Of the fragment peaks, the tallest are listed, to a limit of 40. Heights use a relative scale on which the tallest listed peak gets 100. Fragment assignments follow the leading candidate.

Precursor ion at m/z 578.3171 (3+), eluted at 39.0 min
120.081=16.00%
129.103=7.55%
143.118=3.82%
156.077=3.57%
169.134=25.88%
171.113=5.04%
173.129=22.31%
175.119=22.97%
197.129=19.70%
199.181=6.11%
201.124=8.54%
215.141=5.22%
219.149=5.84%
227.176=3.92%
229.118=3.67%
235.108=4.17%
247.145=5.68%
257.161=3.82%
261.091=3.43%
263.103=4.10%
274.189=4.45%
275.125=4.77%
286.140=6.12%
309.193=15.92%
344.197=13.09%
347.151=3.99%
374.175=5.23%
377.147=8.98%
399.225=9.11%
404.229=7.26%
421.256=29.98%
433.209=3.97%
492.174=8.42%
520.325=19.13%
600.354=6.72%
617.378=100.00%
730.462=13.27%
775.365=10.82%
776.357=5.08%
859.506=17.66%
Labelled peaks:
175.119,y1
274.189,y2
421.256,y3
520.325,y4
617.378,y5
309.193,y5 2+
730.462,y6
859.506,y7
171.113,b2
399.225,b4
775.365,b7
257.161,y2-NH3
404.229,y3-NH3
600.354,y5-NH3
143.118,a2
169.134,internal PV-CO
197.129,internal PV
201.124,internal LD-CO
219.149,internal VF-CO
229.118,internal LD
235.108,internal DF-CO
247.145,internal VF
263.103,internal DF
286.140,internal GLD
344.197,internal PVF
377.147,internal DFN
433.209,internal GLDF
492.174,internal DFND
120.081,Imm-F
Likeliest peptide: IGLDFNDVEIPVFVR (99%)
Bond coverage: 10 of 14 | Protein: Putative general secretion pathway protein D (NITMOv2_4575, A0A0K2GJ26) | Residues: 88-102 | Taxon: Nitrospira moscoviensis | Measured neutral mass: 1731.929 Da

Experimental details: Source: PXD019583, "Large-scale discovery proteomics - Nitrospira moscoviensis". Origin (species): Nitrospira moscoviensis. Enzyme: trypsin. Mass spectrometer used: Q Exactive.